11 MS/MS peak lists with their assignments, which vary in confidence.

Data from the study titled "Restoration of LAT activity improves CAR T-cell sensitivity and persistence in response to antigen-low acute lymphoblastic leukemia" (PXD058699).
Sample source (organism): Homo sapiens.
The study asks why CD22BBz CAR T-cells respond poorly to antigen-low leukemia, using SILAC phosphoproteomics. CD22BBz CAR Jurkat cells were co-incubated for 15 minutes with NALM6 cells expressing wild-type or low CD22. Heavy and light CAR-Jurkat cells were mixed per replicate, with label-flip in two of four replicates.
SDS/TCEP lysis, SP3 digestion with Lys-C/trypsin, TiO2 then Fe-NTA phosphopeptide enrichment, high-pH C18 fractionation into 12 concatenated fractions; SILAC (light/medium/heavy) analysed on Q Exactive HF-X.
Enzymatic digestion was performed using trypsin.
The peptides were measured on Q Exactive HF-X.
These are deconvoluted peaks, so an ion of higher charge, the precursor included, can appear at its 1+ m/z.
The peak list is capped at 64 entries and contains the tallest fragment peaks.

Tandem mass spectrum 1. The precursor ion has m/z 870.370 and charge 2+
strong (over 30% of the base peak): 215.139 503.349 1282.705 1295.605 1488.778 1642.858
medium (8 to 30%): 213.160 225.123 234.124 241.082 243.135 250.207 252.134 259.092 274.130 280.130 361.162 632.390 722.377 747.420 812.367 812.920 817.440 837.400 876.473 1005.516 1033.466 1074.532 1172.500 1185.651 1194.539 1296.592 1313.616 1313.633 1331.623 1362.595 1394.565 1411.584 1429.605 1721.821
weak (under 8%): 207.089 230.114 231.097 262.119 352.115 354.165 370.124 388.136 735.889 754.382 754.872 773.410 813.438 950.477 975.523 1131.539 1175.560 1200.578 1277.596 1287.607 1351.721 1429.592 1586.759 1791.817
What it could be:
1. VLS[Phospho]STS[Phospho]EEDEPGVVK[Label:2H(4)] (uncertain)
2. VLSS[Phospho]TS[Phospho]EEDEPGVVK[Label:2H(4)] (uncertain)
Peak annotations (first sequence):
y5: 503.349
y2: 250.207
b2: 213.160
y7: 747.420
y10-H3PO4: 1074.532
y6: 632.390
y8: 876.473
y9: 1005.516
y10: 1172.500
y13-H3PO4: 1429.605
y11-H3PO4: 1175.560

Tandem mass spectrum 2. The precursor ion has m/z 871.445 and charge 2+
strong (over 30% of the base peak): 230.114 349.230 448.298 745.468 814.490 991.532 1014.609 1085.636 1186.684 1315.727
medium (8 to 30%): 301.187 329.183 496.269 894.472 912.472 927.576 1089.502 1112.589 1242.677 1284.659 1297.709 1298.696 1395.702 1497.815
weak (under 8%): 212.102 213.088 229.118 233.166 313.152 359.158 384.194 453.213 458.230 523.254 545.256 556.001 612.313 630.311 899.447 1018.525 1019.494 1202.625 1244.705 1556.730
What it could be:
1. SAAVETASLS[Phospho]PSLVPAR[Label:13C(6)] (secure)
PTMs: phosphorylation on S10 and a heavy SILAC label on R17 | Matched intensity: 70% | Order taken from the database: S1-A3, T6-A7, S8-L9, P11-L13, P15-R17
Peak annotations:
y3: 349.230
y7: 745.468
y10-H3PO4: 1014.609
b3: 230.114
y12-H3PO4: 1186.684
y13-H3PO4: 1315.727
y11-H3PO4: 1085.636
y8-H3PO4: 814.490
y4: 448.298
y12: 1284.659
y9-H3PO4: 927.576
b4: 329.183
y10: 1112.589
a4: 301.187
y8: 912.472
y13-H2O: 1395.702
b3-H2O: 212.102
b10-H3PO4: 899.447
b5: 458.230
internal VE: 229.118
b7: 630.311

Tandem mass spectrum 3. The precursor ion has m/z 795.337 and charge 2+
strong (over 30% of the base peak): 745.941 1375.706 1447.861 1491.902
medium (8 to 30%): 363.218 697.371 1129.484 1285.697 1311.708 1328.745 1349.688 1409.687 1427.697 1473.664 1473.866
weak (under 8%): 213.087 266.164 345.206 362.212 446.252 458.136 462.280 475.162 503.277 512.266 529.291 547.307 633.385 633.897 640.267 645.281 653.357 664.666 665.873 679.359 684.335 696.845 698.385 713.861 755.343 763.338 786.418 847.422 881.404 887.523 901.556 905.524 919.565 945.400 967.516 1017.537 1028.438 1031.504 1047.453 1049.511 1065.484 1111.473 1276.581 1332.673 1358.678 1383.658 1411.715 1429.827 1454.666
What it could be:
1. S[Phospho]GM[Oxidation]NSPLR[Label:13C(6)]TT[Phospho]PDK[Label:2H(4)] (uncertain)
2. S[Phospho]GM[Oxidation]NSPLR[Label:13C(6)]T[Phospho]TPDK[Label:2H(4)] (outside chance)
3. SGM[Oxidation]NS[Phospho]PLR[Label:13C(6)]TT[Phospho]PDK[Label:2H(4)] (outside chance)
Peak annotations (first sequence):
y3: 363.218
b10-H3PO4: 1129.484
b8: 945.400
y3-H2O: 345.206
y8-H3PO4: 919.565
prec-CH4SO++: 763.338
y8: 1017.537
y4-H3PO4: 446.252
b5-H3PO4: 475.162
y12-CH4SO: 1358.678
b8-H3PO4: 847.422
b8-CH4SO: 881.404
y2: 266.164
y5-H3PO4: 547.307
y5: 645.281
b9-H2O: 1028.438

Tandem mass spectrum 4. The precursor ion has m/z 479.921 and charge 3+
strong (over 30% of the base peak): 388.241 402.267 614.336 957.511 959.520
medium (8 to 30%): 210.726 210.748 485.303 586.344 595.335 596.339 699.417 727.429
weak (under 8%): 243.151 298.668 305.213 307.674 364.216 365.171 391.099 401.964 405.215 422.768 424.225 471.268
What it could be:
1. R[Label:13C(6)]PAGPELQT[Phospho]PPGK[Label:2H(4)] (secure)
PTMs: a heavy SILAC label on R1, phosphorylation on T9 and a SILAC label on K13 | Matched intensity: 47% | Order taken from the database: R1-G4, Q8-T9, P11-K13
Peak annotations:
b6: 614.336
y4: 402.267
b4: 388.241
a6: 586.344
y5-H3PO4: 485.303
b7: 727.429
b5++: 243.151
y3: 305.213
b7++: 364.216
b6-H2O++: 298.668
b6++: 307.674

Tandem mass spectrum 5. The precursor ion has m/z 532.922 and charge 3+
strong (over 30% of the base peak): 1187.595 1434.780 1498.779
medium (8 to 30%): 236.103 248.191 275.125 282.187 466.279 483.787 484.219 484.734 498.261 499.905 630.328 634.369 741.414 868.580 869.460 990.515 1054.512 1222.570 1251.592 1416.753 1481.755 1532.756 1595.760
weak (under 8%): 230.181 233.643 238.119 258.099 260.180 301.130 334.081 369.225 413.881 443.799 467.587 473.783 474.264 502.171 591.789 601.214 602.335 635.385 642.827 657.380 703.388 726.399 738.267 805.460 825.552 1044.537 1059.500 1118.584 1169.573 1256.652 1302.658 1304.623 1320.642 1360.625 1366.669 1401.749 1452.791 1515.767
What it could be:
1. R[Label:13C(6)]PSPGEM[Oxidation]R[Label:13C(6)]DQS[Phospho]PK[Label:2H(4)] (uncertain)
Peak annotations:
b11-H3PO4: 1251.592
y7-H3PO4: 869.460
y2: 248.191
b9: 1054.512
b9-CH4SO: 990.515
y7++: 484.219
b6: 630.328
b2: 260.180
y2-H2O: 230.181
a6: 602.335
b10++: 591.789

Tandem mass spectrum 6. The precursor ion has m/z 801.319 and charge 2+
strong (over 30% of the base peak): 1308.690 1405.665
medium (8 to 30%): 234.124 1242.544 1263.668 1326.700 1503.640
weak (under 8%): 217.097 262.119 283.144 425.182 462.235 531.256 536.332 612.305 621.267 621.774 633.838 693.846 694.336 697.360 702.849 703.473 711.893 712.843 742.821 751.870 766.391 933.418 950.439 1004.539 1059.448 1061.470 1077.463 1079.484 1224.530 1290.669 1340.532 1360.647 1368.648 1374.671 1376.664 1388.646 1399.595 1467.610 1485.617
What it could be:
1. EGPSGS[Phospho]GDSQLSASSR (outside chance)
2. EGPS[Phospho]GSGDSQLSASSR (outside chance)
3. EGPSGSGDSQLS[Phospho]ASSR (outside chance)
4. EGPSGSGDSQLSAS[Phospho]SR (outside chance)
Peak annotations (first sequence):
b14-H3PO4: 1242.544
y9: 950.439
y9-NH3: 933.418

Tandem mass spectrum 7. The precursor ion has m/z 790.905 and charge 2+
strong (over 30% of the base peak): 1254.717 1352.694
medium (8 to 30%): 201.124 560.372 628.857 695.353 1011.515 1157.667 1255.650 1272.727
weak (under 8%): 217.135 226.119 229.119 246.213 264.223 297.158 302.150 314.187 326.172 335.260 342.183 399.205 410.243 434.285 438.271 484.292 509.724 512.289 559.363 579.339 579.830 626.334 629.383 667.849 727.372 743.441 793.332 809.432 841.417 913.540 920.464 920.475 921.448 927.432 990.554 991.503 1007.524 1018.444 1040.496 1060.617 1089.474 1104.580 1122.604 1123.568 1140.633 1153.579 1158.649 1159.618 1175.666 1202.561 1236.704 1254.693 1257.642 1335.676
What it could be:
1. DLPPFGINS[Phospho]PQALK[Label:2H(4)] (secure)
PTMs: phosphorylation on S9 and a SILAC label on K14 | Matched intensity: 69% | Order taken from the database: D1-L2, P4-F5, G6-I7, P10-Q11, L13-K14
Peak annotations:
y12: 1352.694
y12-H3PO4: 1254.717
y5: 560.372
y11: 1255.650
a2: 201.124
y11-H3PO4: 1157.667
y9: 1011.515
y2: 264.223
y9-H3PO4: 913.540
y3: 335.260
y12-NH3: 1335.676
y7-H3PO4: 743.441
b2: 229.119
internal PPFGIN: 626.334
y11-H3PO4++: 579.339
internal PPF: 342.183
internal PPFGI: 512.289
y10-H3PO4: 1060.617
y7: 841.417
internal PPFG: 399.205
y12-H2O++: 667.849
b3: 326.172
internal PQA: 297.158
internal PQ: 226.119
internal PQAL: 410.243
y2-H2O: 246.213
y6: 727.372
internal PFG: 302.150

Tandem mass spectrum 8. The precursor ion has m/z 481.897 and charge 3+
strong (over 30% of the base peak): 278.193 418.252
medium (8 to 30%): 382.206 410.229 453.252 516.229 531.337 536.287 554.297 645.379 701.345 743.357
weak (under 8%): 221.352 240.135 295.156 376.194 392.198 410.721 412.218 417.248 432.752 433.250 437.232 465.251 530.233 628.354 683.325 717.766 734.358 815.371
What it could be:
1. TPAAAAAM[Oxidation]NLAS[Phospho]PR[Label:13C(6)] (probable)
PTMs: oxidation on M8, phosphorylation on S12 and a heavy SILAC label on R14 | Matched intensity: 73% | Order taken from the database: T1-A5, A11-S12, P13-R14
Peak annotations:
y4-H3PO4: 418.252
y2: 278.193
y6-H3PO4: 645.379
b7: 554.297
b7-H2O: 536.287
y4: 516.229
y5-H3PO4: 531.337
internal PAAAA: 382.206
y6: 743.357
b6-H2O: 465.251
b9: 815.371
internal PAA: 240.135
b5: 412.218
b8-H2O: 683.325

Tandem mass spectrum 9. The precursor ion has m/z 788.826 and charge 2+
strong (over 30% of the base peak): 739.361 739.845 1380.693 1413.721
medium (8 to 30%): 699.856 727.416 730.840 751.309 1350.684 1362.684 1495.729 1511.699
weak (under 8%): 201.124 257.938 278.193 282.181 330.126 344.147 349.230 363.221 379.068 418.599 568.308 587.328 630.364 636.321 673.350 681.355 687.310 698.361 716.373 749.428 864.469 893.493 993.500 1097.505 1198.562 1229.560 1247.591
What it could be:
1. R[Label:13C(6)]S[Phospho]SS[Phospho]EDAESLAPR[Label:13C(6)] (outside chance)
2. R[Label:13C(6)]S[Phospho]S[Phospho]SEDAESLAPR[Label:13C(6)] (outside chance)
3. R[Label:13C(6)]SS[Phospho]S[Phospho]EDAESLAPR[Label:13C(6)] (outside chance)
Peak annotations (first sequence):
prec-H3PO4++: 739.845
y2: 278.193
y7: 749.428
y3: 349.230
y9: 993.500
b2: 330.126

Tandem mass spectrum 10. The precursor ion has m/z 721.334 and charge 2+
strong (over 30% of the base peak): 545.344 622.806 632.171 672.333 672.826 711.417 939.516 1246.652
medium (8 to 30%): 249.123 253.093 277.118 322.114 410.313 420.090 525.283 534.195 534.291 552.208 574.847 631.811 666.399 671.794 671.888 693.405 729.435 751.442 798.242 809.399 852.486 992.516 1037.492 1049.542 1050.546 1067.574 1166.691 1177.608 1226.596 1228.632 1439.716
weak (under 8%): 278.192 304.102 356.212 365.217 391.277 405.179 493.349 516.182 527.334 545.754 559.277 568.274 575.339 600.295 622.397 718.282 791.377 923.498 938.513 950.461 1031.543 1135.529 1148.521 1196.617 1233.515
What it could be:
1. FEQSTEET[Phospho]PR[Label:13C(6)]K[Label:2H(4)] (secure)
PTMs: phosphorylation on T8, a heavy SILAC label on R10 and a SILAC label on K11 | Matched intensity: 19% | Order taken from the database: F1-E2, T5-T8, P9-K11
Peak annotations:
y8-H3PO4: 939.516
y3: 410.313
a2: 249.123
b2: 277.118
y9-H3PO4: 1067.574
y8: 1037.492
y9-H3PO4++: 534.291
y7-H3PO4: 852.486
y6-H3PO4: 751.442
y5-H3PO4: 622.397
y7: 950.461
y10-H3PO4: 1196.617
b3: 405.179
y9-NH3: 1148.521
y4-H3PO4: 493.349

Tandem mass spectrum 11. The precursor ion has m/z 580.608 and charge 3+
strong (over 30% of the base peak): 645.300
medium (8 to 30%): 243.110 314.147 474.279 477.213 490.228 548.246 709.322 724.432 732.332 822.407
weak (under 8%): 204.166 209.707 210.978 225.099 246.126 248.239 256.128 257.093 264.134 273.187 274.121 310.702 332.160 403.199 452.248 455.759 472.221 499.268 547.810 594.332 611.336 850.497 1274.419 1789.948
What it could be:
1. K[Label:2H(4)]AS[Phospho]PPSGLWSPAYASH (probable)
2. K[Label:2H(4)]ASPPS[Phospho]GLWSPAYASH (outside chance)
PTMs: a SILAC label on K1 and phosphorylation on S3 | Matched intensity: 81% | Order taken from the database: K1-A2, S3-G7, S15-H16
Peak annotations (first sequence):
y6: 645.300
b8: 822.407
b8-H3PO4: 724.432
y5: 548.246
y7: 732.332
y2: 243.110
y4: 477.213
y3: 314.147
b7: 709.322
internal PAYAS: 490.228
internal PAYA: 403.199
b3-H3PO4: 273.187
internal WS: 274.121
internal PPSGL: 452.248
internal PAY: 332.160
b9-H3PO4++: 455.759
b2: 204.166
y2-H2O: 225.099
internal SPA: 256.128
internal WS-CO: 246.126